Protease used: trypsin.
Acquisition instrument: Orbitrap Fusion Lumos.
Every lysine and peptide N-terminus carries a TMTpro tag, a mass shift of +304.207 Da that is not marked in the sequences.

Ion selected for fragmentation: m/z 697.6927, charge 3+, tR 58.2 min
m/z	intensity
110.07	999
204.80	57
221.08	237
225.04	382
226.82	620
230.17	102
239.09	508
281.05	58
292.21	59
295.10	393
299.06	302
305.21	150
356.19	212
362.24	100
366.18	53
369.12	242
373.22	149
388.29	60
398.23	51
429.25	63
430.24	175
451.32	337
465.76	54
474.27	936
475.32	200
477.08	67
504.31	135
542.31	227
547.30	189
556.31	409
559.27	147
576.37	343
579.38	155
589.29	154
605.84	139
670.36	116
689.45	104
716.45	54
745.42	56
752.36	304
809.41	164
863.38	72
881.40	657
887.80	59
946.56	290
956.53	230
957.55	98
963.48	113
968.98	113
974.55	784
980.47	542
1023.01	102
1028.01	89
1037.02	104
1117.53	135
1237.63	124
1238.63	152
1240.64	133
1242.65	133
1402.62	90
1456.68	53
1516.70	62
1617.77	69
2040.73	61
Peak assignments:
110.07	immonium H
305.21	tag ion
356.19	y3-NH3
362.24	b1
366.18	internal HVE
373.22	y3
474.27	y4
475.32	b2
547.30	b8-H2O++
556.31	b8++
559.27	y9++
576.37	b3
589.29	y5
605.84	b9++
670.36	b10++
689.45	b4
752.36	y6
809.41	b12++
863.38	y7-H2O
881.40	y7
946.56	a7
956.53	b7-H2O
974.55	b7
980.47	y8
1117.53	y9
1402.62	y12
Peptide: GITIN(-nh3)TSHVEYDTPTR
Match probability: 70%